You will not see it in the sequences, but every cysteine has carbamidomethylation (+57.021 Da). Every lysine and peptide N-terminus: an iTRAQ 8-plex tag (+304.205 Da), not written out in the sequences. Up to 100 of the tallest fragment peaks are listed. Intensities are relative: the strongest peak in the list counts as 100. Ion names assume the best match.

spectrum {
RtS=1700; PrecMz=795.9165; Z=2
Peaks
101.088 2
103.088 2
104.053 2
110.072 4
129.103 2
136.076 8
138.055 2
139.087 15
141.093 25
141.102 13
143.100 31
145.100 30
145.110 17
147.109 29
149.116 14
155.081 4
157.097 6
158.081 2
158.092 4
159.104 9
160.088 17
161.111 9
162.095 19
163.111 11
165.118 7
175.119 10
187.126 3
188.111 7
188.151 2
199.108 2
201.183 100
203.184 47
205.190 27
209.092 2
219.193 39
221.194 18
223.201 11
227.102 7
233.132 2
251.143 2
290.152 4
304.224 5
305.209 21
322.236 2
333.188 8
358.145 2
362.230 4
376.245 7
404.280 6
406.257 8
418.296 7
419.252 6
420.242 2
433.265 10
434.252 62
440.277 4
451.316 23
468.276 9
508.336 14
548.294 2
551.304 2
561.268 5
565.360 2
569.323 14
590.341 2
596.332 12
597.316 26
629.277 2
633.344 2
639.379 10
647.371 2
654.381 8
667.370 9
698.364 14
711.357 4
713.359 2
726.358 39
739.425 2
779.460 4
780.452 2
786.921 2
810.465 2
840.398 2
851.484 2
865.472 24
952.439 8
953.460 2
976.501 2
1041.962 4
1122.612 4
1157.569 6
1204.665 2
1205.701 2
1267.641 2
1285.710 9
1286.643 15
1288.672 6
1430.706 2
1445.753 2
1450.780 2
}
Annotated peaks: 451.316 -> y1 +K, 508.336 -> y2 +G, 639.379 -> y3 +M, 865.472 -> y5 +PE, 1157.569 -> y7 +YE, 434.252 -> b1 +E, 597.316 -> b2 +Y, 726.358 -> b3 +E, 952.439 -> b5 +PE, 976.501 -> y6-H2O, 406.257 -> a1, 569.323 -> a2, 698.364 -> a3, 104.053 -> immonium M, 136.076 -> immonium Y, 305.209 -> whole tag
Proposed peptides:
  EYEPEMGK	0.99
Elemental formula: C56[13C]14H111N15[15N]2O22S; Theoretical neutral mass: 1589.8221 Da; Mass error: -2.3 ppm; Bonds covered: 6 of 7; Neutral mass: 1589.818 Da; Stretches of unproven order: P4-E5

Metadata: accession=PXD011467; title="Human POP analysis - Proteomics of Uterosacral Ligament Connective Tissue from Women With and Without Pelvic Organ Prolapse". The sample material stems from Homo sapiens. Sample conditions: material: uterosacral ligament connective tissue. The protein sample was treated with trypsin for digestion. Acquisition instrument: Q Exactive.